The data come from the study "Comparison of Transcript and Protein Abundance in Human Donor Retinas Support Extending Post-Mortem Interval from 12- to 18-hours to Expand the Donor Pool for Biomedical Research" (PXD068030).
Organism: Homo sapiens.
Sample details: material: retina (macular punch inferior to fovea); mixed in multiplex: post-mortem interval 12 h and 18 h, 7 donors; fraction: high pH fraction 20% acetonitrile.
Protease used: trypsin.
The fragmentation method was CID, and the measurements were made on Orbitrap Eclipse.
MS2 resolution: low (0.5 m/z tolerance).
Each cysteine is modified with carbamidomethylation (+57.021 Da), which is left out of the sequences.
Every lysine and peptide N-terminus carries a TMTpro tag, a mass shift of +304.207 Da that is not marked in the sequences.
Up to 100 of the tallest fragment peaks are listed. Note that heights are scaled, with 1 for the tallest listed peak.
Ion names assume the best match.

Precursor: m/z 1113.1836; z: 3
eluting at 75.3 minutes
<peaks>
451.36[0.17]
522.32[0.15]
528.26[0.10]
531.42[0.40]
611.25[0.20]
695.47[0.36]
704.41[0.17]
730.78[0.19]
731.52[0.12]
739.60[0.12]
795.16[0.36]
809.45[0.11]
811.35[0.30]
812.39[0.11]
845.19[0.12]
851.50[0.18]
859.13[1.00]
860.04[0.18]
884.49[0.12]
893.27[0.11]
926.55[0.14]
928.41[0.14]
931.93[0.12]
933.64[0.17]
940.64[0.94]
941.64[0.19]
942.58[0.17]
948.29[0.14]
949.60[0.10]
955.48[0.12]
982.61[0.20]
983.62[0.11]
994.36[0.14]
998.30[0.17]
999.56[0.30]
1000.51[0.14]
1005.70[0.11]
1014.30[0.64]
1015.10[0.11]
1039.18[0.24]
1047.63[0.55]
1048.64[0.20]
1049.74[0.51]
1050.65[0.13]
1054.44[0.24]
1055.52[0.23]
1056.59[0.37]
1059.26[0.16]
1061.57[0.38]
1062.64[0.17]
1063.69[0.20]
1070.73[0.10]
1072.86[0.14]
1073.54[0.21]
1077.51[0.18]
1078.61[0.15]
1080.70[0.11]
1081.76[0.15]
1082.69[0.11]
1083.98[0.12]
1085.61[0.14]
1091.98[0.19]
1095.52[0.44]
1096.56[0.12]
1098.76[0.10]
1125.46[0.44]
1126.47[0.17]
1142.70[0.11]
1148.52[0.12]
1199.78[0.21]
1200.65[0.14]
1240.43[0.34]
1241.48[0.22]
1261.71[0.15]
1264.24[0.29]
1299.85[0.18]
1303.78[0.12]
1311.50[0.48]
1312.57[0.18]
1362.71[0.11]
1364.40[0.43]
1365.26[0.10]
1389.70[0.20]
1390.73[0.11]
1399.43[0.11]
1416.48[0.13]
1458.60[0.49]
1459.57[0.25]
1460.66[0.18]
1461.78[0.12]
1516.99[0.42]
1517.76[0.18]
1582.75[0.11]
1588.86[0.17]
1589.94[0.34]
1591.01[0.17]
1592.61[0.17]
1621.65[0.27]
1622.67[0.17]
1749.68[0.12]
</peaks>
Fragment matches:
  611.25 y4
  811.35 y6
  1054.44 y8
  1125.46 y9
  1240.43 y10
  1311.50 y11
  1458.60 y12
  1621.65 y13
  1749.68 y14
  1039.18 y17++
  1095.52 y18++
  704.41 b3
  1061.57 b6
  531.42 b6++
  1148.52 b7
  1261.71 b8
  1389.70 b9
  695.47 b9++
  1588.86 b11
  795.16 b11++
  859.13 b12++
  940.64 b13++
  1014.30 b14++
  1049.74 b15++
  1142.70 b17++
  1199.78 b18++
  1264.24 b19++
  1299.85 b20++
  1364.40 b21++
  1516.99 b23++
  812.39 y6 isotope
  1062.64 b6 isotope
  1126.47 y9 isotope
  1241.48 y10 isotope
  1312.57 y11 isotope
  1390.73 b9 isotope
  1459.57 y12 isotope
  1622.67 y13 isotope
Best hit: RQDLEDSLQAQQYFADANEAESW[+31.9898]MR
Confidence: 70%
Also possible: RQDLEDSLQAQQYFADANEAESWM[+31.9898]R 15%; another sequence or form 15%
Protein: Spectrin alpha chain, non-erythrocytic 1 (SPTAN1, Q13813); Taxon: Homo sapiens; Neutral mass: 3336.529 Da